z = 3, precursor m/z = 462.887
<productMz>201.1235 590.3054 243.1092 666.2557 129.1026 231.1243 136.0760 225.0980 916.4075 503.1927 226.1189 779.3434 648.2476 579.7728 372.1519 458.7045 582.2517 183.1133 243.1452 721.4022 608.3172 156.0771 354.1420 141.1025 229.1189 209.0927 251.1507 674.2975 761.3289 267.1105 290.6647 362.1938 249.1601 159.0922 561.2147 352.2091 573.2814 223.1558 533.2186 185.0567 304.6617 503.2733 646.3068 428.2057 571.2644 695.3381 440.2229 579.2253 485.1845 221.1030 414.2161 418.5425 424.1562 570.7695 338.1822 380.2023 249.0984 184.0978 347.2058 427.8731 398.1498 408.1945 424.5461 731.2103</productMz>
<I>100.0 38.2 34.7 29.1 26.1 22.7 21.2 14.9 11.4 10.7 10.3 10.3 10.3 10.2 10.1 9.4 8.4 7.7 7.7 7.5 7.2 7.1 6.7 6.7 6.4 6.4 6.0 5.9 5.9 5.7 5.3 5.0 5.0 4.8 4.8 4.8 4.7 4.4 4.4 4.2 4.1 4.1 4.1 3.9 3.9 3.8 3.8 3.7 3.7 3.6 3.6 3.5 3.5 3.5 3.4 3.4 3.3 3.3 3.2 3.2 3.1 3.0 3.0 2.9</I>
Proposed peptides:
#1 DLNKHIYMEHS | almost certain, 99%
Mods: none; Molecular formula: C60H91N17O19S; Monoisotopic mass: 1385.6398 Da; Intensity explained: 69%; Bond coverage: 8 of 10; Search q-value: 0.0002; Protein's organism: Trichoplusia ni; Measured neutral mass: 1385.639 Da
Interpreted peaks:
136.08: Imm-Y
201.12: a2
223.16: int HI-CO
225.10: y2-H2O
229.12: b2
243.11: y2
243.15: int NK
249.10: int EH-H2O
251.15: int HI
267.11: int EH
304.66: b5 2+
354.14: y3-H2O
372.15: y3
380.20: int NKH
398.15: int MEH
408.19: int IYM
414.22: int HIY
424.16: int YME
424.55: y10 3+
458.70: y7 2+
485.18: y4-H2O
503.19: y4
561.21: int YMEH
570.77: y9-H2O 2+
571.26: y9-NH3 2+
579.77: y9 2+
590.31: b5-H2O
608.32: b5
648.25: y5-H2O
666.26: y5
721.40: b6
761.33: y6-H2O
779.34: y6
916.41: y7

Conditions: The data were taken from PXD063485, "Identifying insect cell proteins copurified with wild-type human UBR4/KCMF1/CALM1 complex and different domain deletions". The specimen is from Trichoplusia ni. Experimental condition: strain: High Five cells; material: purified recombinant human UBR4/KCMF1/CALM1 complex with copurified insect proteins; extract: HisTrap affinity and size-exclusion purification. Proteolysis was carried out with Asp-N. The mass spectrometer used was Orbitrap Exploris 480, with HCD as the fragmentation method.